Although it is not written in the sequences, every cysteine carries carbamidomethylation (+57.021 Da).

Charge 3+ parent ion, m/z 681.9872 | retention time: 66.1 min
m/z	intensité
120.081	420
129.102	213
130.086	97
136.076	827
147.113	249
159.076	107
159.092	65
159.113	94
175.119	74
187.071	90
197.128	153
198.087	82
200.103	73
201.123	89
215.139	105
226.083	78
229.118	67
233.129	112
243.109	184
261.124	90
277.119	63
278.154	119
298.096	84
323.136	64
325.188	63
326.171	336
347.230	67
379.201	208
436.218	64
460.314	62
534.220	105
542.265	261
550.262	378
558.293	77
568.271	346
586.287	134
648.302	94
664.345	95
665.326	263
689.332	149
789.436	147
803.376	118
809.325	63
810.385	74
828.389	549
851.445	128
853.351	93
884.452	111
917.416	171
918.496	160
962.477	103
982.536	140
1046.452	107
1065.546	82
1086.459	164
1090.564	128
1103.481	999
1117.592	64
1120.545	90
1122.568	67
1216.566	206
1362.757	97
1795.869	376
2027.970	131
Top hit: QNPLDPYIGENNFYTMK (confidence 0.99)
Mods: none
Chemical formula: C92H134N22O29S
Error: -0.5 ppm
Share of listed intensity explained: 69%
Bond coverage: 13 of 16
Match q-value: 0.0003
Order taken from the database: Q1-N2, P3-D5
Labelled peaks: 120.081 F immonium, 129.102 y1-H2O, 130.086 y1-NH3, 136.076 Y immonium, 147.113 y1, 159.076 internal GE-CO, 187.071 internal GE, 201.123 internal LD-CO, 226.083 b2-NH3, 229.118 internal LD, 243.109 b2, 261.124 y2-NH3, 278.154 y2, 323.136 b3-NH3, 325.188 internal NPL, 326.171 internal PLD, 379.201 y3, 436.218 b4-NH3, 542.265 y4, 550.262 b5-H2O, 568.271 b5, 586.287 internal PLDPY, 648.302 b6-NH3, 665.326 b6, 689.332 y5, 803.376 y6, 810.385 b7-H2O, 828.389 b7, 917.416 y7, 1046.452 y8, 1086.459 y9-NH3, 1103.481 y9, 1216.566 y10

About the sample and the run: Enzyme used for proteolysis: trypsin. Acquisition was done on Orbitrap Exploris 480.